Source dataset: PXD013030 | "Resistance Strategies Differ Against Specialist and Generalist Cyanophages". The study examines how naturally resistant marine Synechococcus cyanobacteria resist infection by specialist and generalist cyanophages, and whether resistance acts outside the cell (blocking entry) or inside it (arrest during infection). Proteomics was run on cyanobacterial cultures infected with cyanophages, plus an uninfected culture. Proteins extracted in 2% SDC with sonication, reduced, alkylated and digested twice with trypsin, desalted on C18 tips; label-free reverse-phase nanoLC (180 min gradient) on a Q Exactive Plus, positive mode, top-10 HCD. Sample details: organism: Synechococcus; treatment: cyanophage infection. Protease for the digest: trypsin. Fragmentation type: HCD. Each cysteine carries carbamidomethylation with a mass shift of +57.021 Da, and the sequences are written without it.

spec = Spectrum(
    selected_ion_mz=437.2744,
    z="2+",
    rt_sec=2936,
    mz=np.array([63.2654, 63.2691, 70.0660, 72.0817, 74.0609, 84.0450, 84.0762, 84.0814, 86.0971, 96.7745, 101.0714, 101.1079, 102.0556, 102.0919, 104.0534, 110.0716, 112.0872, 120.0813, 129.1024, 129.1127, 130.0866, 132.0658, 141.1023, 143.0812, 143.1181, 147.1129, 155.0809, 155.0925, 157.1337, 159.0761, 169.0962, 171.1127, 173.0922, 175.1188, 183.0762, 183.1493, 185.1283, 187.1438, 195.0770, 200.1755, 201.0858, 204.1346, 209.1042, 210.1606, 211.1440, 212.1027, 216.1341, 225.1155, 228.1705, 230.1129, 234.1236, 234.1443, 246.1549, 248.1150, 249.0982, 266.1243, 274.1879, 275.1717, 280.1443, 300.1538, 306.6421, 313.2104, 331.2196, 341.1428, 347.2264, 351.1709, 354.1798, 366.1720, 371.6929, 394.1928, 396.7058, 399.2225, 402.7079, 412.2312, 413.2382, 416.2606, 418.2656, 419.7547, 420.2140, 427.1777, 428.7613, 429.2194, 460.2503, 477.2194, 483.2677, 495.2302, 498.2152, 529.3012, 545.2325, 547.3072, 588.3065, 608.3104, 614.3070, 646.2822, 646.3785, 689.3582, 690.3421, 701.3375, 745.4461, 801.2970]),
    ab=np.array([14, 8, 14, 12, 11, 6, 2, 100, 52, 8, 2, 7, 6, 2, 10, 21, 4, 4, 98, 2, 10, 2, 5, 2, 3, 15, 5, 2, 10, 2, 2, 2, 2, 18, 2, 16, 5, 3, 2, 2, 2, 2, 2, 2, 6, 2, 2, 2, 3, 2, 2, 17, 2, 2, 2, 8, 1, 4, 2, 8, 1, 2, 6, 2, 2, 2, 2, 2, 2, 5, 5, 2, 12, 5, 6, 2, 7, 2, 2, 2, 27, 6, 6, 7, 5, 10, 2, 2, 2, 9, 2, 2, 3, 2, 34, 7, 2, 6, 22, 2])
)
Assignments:
y1+ +K	147.1129
y2+ +S	234.1443
y3+ +L	347.2264
y4+ +A	418.2656
y5+ +E	547.3072
y6+ +V	646.3785
y7+ +V	745.4461
b2+ +KV	228.1705
y1-H2O+	129.1024
y1-NH3+	130.0866
y2-H2O+	216.1341
y5-H2O+	529.3012
b2-H2O+	210.1606
b2-NH3+	211.1440
a1+	101.1079
a2+	200.1755
p-NH3++	428.7613
internal VEA	300.1538
internal VVEA	399.2225
internal VEAL	413.2382
Imm-V	72.0817
Imm-E-H2O	84.0450
Imm-K-NH3	84.0814
Imm-L/I	86.0971
Imm-E	102.0556
Best hit: KVVEALSK (very strong)
Mods: none
Molecular formula: C39H72N10O12
Calculated monoisotopic mass: 872.5331 Da
Precursor mass error: +1.3 ppm
Matched intensity: 58%
Bond coverage: 7 of 7
Neutral mass: 872.534 Da
Order taken from the database: none